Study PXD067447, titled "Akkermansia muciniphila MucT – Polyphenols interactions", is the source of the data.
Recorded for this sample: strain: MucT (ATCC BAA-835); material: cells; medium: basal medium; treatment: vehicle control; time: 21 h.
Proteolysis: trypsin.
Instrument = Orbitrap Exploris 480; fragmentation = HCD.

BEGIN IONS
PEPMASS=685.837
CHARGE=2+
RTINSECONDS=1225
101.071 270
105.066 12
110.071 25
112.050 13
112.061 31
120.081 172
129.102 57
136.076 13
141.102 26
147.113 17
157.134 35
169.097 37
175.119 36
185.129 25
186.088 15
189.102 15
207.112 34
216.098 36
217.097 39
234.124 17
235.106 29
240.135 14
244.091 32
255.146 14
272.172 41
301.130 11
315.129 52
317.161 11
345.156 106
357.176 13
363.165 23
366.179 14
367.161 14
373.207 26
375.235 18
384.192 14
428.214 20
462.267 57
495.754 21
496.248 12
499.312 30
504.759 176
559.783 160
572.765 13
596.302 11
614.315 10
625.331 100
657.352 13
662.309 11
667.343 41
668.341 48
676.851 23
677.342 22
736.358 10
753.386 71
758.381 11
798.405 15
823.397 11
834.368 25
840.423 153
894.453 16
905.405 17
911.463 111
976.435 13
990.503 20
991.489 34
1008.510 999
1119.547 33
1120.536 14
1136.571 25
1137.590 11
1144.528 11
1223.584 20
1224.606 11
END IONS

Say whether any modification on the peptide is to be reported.
None.

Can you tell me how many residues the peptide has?
Residues: 12.

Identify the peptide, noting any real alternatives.
FSQPASQYSSLR
How sure: very high, 99%

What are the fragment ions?
175.119: y1, 375.235: y3, 462.267: y4, 625.331: y5, 753.386: y6, 840.423: y7, 911.463: y8, 1008.510: y9, 504.759: y9++, 1136.571: y10, 235.106: b2, 363.165: b3, 736.358: y6-NH3, 823.397: y7-NH3, 990.503: y9-H2O, 991.489: y9-NH3, 495.754: y9-H2O++, 496.248: y9-NH3++, 1119.547: y10-NH3, 559.783: y10-H2O++, 217.097: b2-H2O, 345.156: b3-H2O, 207.112: a2, 141.102: int. PA-CO, 169.097: int. PA, 216.098: int. SQ, 101.071: imm. Q, 120.081: imm. F, 136.076: imm. Y

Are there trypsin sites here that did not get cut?
Missed cleavages: none.

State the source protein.
Efflux transporter, RND family, MFP subunit (Amuc_0889, B2UQI7), residues 214 to 225.

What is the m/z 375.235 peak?
At m/z 375.235 the ion is y3, which denotes the last 3 residues (SLR), charge 1+.

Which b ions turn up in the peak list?
b2 and b3.